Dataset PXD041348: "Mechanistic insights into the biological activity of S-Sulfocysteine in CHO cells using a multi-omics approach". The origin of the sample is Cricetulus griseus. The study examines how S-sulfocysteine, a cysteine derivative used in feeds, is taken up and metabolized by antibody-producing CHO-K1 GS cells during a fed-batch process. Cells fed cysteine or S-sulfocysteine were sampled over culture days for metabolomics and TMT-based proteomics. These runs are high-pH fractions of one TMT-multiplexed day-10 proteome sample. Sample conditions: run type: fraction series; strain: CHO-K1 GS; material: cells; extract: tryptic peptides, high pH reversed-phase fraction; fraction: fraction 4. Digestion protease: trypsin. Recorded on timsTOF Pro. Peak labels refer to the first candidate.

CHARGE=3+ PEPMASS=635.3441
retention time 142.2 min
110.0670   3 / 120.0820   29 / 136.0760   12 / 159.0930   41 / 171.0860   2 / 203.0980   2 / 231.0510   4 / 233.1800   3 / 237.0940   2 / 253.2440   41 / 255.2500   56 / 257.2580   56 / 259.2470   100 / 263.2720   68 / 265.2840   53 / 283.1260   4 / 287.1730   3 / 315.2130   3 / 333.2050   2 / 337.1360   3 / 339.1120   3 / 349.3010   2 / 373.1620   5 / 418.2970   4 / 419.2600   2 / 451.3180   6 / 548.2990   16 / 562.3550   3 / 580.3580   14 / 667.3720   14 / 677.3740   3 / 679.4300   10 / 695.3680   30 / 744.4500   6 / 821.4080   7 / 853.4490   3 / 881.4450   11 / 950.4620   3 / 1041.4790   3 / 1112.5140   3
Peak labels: y1 +K(+304.21) at 451.3180; y2 +E at 580.3580; y3 +V at 679.4300; b1 +(+304.21)-N at 419.2600; b2 +E at 548.2990; b3 +F at 695.3680; b4 +W at 881.4450; b5 +C(+57.02) at 1041.4790; b6 +A at 1112.5140; y2-H2O at 562.3550; a3 at 667.3720; a4 at 853.4490; imm F at 120.0820; imm W at 159.0930
Putative IDs:
1. (+304.21)-NEFWC(+57.02)ALVEK(+304.21) [very strong, 99%]
Modified residues: a TMTpro tag on the N-terminus, carbamidomethylation on C5 and a TMTpro tag on K10
Formula: C75[13C]14H136N16[15N]4O23S
Calculated mass: 1903.0159 Da
Precursor mass error: -2.8 ppm
Intensity explained: 29%
Bonds covered: 9 of 9
Source protein: Calpain-5 (Capn5, G3I7G1)
Protein positions: 159-168
Neutral mass: 1903.010 Da
Order taken from the database: none